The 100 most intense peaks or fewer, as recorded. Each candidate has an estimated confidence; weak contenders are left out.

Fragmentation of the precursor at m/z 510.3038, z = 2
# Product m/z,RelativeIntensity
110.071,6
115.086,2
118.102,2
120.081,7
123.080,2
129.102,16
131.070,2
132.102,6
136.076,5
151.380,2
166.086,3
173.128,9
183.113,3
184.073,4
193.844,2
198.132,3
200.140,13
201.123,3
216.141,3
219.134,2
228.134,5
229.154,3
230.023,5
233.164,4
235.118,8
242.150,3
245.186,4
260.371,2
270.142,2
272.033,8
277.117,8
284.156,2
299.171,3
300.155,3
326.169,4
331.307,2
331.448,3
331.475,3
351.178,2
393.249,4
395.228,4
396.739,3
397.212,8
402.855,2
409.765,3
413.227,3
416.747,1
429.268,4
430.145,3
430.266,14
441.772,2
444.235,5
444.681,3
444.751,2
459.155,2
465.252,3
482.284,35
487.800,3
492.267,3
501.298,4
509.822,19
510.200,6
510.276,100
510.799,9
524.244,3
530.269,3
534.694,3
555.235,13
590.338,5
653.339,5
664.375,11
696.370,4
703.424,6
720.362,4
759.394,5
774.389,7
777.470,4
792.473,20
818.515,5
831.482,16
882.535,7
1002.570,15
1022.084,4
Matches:
* NLKPHIQGI (confidence 99%)
Calculated monoisotopic mass: 1018.5924 Da
Error: +0.7 ppm
Intensity explained: 21%
Bond coverage: 6 of 8
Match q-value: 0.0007
Taxon: Homo sapiens
Measured neutral mass: 1018.593 Da
Order taken from the database: N1-L2, P4-H5
Assignments: 110.07 (immonium H), 132.10 (y(1)), 200.14 (a(2)), 228.13 (b(2)), 299.17 (y(3)-H2O), 300.16 (y(3)-NH3), 396.74 (y(7)++), 430.27 (y(4)), 444.75 (b(8)++), 501.30 (p-H2O++), 590.34 (b(5)), 664.38 (y(6)), 703.42 (b(6)), 792.47 (y(7)), 831.48 (b(7))

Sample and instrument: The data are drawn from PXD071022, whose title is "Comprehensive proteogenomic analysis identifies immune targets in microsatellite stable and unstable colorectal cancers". Origin (species): Homo sapiens. Recorded for this sample: material: primary tumor tissue (colon); clinical group: colorectal adenocarcinoma; extract: HLA class I peptides (W6/32 immunoprecipitation). Data were acquired on peptides that had not been treated with a protease. The instrument used was Orbitrap Ascend.